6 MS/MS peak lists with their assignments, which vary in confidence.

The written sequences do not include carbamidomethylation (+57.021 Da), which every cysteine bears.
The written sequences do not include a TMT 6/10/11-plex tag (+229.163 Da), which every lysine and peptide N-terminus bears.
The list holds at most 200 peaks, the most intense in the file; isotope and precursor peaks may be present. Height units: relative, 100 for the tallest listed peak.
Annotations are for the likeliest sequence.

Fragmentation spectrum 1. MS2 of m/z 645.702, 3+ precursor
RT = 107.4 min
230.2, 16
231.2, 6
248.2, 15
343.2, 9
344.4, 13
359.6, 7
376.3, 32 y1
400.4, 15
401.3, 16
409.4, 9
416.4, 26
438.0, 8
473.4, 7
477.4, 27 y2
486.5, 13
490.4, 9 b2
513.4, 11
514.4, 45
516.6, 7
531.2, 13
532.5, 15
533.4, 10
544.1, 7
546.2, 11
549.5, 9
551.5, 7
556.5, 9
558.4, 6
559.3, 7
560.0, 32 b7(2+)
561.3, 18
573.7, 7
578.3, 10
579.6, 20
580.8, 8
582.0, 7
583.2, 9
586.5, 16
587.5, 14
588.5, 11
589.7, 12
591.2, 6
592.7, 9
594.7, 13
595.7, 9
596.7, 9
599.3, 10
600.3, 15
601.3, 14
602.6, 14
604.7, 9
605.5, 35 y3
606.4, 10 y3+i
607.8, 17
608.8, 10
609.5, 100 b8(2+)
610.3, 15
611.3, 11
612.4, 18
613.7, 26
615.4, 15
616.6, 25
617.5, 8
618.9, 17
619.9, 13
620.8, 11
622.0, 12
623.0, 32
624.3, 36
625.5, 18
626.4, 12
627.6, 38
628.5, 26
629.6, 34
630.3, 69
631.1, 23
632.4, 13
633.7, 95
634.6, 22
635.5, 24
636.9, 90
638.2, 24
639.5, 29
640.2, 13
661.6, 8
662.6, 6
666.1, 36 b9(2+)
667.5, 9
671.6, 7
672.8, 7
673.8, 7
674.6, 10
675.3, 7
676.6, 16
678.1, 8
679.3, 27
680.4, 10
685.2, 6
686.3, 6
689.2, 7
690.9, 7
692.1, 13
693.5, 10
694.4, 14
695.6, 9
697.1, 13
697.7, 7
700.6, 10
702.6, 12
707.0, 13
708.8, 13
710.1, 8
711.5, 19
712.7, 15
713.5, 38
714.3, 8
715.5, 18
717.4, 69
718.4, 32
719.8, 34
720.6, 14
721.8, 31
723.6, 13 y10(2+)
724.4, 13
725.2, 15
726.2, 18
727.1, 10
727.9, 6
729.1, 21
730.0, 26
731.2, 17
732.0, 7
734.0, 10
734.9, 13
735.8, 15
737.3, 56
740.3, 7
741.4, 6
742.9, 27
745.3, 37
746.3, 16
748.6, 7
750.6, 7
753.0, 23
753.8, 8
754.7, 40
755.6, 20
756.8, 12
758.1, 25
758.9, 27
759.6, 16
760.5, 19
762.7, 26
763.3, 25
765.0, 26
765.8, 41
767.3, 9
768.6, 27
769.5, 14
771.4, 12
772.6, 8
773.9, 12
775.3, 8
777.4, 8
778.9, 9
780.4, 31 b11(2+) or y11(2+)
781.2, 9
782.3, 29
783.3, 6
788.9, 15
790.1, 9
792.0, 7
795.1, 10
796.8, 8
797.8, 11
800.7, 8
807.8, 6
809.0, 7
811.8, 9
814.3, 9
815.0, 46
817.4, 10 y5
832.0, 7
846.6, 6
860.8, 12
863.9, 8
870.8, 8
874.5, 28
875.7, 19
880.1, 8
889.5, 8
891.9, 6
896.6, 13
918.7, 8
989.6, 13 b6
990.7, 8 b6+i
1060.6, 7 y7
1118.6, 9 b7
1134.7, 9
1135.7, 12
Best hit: FLEQQNQ(deam)VLQTK
Match confidence: 0.40
Alternative assignments: FLEQQN(deam)QVLQTK - 0.25

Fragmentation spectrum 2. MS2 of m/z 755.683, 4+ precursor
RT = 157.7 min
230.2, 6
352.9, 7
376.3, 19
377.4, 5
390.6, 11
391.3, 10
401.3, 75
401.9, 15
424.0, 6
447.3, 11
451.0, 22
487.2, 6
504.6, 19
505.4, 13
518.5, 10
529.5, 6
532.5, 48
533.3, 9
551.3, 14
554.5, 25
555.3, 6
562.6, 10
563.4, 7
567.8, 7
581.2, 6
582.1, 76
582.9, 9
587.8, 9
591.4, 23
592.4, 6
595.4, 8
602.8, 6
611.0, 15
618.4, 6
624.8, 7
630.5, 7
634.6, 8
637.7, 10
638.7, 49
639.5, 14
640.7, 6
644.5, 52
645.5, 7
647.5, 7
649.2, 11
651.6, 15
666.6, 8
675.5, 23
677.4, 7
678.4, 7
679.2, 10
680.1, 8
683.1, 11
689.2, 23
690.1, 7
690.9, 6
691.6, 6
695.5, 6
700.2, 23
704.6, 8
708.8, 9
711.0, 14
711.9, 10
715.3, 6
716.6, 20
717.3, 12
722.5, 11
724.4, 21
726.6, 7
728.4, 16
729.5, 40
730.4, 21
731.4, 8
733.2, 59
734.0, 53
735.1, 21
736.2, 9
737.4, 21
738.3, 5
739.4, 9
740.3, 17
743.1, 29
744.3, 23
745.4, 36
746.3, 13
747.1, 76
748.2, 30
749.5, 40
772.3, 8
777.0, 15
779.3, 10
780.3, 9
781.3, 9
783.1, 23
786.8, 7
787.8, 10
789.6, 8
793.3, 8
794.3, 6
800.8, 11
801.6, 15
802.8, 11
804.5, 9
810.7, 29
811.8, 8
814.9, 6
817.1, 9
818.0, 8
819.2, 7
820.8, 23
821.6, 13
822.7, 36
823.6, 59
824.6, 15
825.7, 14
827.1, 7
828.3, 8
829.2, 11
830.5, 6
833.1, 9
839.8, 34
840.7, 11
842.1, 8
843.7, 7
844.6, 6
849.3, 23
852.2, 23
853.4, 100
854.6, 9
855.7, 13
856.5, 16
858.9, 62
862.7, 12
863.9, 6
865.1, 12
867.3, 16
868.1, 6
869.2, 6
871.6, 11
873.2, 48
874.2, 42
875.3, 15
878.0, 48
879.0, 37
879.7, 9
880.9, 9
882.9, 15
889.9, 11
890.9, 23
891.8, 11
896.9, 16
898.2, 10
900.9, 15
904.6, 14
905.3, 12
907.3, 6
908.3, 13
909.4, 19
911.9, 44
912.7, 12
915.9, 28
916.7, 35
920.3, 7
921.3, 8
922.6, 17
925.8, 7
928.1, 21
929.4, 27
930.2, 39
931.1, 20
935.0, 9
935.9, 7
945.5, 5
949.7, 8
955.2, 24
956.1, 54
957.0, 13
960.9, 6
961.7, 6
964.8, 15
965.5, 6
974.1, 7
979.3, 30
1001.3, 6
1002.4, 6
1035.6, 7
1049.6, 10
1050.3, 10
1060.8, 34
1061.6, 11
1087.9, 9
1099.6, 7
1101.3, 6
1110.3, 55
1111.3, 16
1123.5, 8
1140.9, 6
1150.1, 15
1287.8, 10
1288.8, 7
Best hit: unassigned

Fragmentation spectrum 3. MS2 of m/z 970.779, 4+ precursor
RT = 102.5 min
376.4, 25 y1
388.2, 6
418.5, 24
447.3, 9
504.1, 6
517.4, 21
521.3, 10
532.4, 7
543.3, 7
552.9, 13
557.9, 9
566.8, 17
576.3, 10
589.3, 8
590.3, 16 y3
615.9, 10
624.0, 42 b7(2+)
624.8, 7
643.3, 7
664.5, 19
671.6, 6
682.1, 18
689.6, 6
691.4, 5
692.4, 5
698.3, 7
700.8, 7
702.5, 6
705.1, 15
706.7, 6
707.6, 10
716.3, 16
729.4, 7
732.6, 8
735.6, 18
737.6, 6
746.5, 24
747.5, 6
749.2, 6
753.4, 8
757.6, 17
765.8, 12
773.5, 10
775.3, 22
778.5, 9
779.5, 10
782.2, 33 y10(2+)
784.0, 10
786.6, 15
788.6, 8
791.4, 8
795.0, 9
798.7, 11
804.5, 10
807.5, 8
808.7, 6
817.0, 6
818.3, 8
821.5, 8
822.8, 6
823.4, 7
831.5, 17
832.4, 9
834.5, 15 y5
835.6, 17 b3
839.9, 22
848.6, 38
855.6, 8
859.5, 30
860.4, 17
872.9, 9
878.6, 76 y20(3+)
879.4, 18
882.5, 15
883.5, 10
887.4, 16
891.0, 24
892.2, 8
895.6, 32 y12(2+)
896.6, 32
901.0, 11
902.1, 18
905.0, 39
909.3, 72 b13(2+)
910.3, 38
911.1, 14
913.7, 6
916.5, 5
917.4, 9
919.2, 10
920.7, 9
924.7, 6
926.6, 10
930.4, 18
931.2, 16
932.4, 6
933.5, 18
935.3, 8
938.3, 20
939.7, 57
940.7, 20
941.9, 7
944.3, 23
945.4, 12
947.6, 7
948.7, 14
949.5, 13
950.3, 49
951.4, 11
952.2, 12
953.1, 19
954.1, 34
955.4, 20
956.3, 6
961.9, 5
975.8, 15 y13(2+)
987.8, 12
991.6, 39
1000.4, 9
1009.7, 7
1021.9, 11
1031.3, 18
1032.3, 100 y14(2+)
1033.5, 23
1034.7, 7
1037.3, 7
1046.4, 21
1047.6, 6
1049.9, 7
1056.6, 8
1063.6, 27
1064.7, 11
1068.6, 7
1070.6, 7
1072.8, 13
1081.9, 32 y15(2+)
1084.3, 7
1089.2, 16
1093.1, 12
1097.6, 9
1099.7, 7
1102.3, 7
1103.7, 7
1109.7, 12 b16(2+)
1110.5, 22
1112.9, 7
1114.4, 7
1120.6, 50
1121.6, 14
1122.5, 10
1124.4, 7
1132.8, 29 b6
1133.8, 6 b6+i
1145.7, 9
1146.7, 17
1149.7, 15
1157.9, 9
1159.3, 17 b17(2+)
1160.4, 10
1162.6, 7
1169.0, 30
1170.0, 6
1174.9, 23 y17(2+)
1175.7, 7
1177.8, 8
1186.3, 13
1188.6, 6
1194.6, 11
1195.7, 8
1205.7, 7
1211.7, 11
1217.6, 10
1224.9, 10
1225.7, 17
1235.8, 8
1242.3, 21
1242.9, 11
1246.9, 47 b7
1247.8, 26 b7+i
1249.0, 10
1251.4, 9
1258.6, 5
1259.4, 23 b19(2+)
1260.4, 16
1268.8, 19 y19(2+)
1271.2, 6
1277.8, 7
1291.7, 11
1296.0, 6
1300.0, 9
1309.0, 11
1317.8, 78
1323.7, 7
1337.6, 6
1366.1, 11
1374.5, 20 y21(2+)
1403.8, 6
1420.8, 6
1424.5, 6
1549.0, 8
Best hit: KTFPTVNPSTGEVICQVAEGNKEDVDK picked at isotope +1
Match confidence: 0.80
Alternative assignments: nothing close

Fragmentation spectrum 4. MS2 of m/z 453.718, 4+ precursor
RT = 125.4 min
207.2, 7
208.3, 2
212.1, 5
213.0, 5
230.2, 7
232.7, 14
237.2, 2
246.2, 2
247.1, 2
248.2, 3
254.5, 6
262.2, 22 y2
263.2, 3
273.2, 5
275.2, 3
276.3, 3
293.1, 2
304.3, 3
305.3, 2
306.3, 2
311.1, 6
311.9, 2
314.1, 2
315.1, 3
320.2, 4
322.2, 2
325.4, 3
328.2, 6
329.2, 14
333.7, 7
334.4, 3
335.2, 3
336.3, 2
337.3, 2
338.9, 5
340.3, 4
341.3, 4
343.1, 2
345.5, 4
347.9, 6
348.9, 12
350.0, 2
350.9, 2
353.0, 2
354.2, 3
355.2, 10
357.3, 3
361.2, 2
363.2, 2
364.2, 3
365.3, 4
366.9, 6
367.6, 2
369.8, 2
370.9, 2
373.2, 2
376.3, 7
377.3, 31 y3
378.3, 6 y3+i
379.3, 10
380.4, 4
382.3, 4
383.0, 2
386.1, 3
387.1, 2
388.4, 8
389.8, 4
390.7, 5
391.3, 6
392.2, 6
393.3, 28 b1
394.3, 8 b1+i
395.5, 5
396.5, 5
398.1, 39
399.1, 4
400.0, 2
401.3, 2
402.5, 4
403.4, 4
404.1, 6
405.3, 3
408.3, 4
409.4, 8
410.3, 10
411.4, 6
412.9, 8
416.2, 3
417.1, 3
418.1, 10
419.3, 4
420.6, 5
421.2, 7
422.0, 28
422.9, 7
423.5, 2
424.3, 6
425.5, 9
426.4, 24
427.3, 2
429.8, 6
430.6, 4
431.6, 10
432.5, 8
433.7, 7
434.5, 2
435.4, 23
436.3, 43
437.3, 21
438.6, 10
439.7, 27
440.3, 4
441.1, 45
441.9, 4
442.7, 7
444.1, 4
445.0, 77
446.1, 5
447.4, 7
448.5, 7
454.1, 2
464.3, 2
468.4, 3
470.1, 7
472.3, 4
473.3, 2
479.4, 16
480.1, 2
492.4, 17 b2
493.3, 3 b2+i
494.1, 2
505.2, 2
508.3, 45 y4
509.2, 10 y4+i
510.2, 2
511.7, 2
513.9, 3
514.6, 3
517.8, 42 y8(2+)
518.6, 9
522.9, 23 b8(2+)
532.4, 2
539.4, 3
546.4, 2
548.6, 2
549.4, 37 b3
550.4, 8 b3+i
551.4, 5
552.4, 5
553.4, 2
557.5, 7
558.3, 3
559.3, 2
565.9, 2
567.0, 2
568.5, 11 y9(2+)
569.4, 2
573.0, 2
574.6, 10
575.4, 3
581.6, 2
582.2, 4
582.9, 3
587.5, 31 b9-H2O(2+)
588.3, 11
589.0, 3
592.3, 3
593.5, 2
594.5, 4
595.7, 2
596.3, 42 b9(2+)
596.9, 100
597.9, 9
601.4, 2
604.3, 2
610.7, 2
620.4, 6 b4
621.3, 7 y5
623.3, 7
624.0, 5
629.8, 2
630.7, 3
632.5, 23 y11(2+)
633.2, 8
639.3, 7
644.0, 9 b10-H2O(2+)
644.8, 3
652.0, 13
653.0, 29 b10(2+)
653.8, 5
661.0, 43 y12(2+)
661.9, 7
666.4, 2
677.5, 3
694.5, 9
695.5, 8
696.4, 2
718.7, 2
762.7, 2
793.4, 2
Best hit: YVGAGTVEFIMDSR plus a calcium ion in place of two protons (+37.947 Da), site not determined
Match confidence: 0.90
Alternative assignments: nothing close

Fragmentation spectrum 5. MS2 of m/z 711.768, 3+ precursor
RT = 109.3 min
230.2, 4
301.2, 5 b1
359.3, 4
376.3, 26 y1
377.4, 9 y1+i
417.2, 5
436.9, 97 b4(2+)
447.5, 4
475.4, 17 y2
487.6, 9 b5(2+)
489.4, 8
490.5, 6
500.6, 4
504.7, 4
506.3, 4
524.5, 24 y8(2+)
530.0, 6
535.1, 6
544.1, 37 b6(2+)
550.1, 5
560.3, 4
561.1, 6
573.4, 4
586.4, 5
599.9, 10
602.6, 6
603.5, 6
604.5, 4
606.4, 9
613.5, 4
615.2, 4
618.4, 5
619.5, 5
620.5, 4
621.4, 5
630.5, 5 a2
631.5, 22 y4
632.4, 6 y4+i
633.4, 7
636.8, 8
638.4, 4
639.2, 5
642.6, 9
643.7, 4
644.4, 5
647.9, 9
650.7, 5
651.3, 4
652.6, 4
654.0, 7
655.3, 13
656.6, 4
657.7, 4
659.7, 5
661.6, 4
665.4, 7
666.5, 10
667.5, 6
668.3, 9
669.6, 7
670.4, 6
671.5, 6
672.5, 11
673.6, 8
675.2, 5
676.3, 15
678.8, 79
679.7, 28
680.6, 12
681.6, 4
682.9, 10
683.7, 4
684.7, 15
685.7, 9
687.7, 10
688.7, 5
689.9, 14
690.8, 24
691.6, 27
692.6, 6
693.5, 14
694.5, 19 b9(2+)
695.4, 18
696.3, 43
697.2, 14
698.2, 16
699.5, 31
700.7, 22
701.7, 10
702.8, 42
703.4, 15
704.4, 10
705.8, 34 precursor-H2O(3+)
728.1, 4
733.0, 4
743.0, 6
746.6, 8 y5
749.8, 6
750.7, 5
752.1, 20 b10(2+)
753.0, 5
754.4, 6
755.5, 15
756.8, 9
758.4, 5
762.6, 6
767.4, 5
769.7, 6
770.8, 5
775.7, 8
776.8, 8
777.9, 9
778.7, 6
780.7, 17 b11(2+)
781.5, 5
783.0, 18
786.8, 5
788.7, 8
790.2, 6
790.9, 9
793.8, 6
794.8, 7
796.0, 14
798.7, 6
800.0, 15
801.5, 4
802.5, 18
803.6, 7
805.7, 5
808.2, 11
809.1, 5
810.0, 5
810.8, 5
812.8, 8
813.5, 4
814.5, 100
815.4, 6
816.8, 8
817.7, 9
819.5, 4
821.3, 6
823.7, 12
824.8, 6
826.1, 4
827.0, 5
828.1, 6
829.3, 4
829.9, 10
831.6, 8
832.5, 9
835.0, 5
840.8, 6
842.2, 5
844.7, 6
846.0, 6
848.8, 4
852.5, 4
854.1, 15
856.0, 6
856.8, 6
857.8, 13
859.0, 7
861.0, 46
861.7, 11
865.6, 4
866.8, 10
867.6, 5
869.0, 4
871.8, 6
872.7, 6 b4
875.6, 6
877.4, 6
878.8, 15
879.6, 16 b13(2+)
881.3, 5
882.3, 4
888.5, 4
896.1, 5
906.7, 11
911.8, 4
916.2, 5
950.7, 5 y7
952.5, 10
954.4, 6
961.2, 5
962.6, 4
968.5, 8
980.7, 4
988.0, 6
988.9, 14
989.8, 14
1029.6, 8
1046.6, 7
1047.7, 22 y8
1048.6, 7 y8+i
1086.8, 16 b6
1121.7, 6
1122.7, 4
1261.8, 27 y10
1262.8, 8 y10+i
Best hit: AKVN(deam)TIPGFDGVVK
Match confidence: 0.95
Alternative assignments: nothing close
Cleavages seen: 10 of 13 | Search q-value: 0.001

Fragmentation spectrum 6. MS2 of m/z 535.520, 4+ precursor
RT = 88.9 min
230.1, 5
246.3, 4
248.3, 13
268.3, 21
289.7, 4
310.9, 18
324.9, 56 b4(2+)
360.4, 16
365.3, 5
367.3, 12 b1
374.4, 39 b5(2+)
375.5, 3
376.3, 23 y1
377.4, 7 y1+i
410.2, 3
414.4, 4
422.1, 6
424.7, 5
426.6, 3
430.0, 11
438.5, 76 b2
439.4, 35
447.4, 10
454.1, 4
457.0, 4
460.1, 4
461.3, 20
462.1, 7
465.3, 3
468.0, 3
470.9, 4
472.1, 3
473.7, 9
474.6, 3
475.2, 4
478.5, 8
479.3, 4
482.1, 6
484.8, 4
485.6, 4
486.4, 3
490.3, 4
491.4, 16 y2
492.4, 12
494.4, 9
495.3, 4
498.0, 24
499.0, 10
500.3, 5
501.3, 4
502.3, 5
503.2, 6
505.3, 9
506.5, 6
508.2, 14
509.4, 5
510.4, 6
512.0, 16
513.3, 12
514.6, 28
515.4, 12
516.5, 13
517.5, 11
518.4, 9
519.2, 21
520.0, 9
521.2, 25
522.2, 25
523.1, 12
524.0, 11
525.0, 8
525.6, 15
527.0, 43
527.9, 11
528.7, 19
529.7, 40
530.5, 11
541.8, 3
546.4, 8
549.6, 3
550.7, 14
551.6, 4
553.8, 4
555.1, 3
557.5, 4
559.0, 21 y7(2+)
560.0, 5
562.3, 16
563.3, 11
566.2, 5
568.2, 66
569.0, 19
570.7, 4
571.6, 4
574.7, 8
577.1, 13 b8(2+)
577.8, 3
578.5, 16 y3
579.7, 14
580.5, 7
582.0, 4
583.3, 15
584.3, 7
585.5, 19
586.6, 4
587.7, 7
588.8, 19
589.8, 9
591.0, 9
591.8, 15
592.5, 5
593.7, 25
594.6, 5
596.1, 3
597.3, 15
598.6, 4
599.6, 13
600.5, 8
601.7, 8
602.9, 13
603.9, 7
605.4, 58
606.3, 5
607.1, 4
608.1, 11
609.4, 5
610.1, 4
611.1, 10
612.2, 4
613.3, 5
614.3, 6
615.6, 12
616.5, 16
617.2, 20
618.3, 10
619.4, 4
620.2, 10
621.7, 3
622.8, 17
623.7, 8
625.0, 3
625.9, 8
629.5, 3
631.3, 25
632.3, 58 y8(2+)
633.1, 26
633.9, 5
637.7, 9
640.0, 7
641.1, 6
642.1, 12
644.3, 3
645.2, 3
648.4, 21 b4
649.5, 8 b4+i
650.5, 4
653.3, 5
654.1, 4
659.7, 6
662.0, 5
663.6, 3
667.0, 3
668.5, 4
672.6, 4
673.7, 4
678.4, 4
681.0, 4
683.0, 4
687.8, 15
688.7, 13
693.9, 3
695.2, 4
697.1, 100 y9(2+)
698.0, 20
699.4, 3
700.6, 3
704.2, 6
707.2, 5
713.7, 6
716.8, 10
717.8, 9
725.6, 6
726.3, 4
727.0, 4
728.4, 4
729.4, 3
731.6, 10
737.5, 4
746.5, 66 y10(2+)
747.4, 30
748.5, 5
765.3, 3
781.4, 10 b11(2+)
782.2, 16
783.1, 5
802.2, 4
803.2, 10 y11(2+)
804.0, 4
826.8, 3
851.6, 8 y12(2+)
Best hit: HAPLVEFEEEESDK and a sodium ion in place of a proton (+21.982 Da), position not fixed by the fragments
Match confidence: 0.90
Alternative assignments: nothing close

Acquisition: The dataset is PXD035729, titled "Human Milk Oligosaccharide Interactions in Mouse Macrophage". Species of origin: Mus musculus. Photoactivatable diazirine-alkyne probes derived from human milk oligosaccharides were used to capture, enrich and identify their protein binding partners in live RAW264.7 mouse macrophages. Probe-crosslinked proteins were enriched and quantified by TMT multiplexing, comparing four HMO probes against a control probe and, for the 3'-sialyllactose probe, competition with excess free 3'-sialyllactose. The sample: strain: RAW 264.7; material: macrophage cells; extract: streptavidin enrichment of probe-crosslinked proteins. Digestion was done with trypsin. Which fragmentation method? CID. Low-resolution MS/MS; allow 0.5 m/z on fragment masses.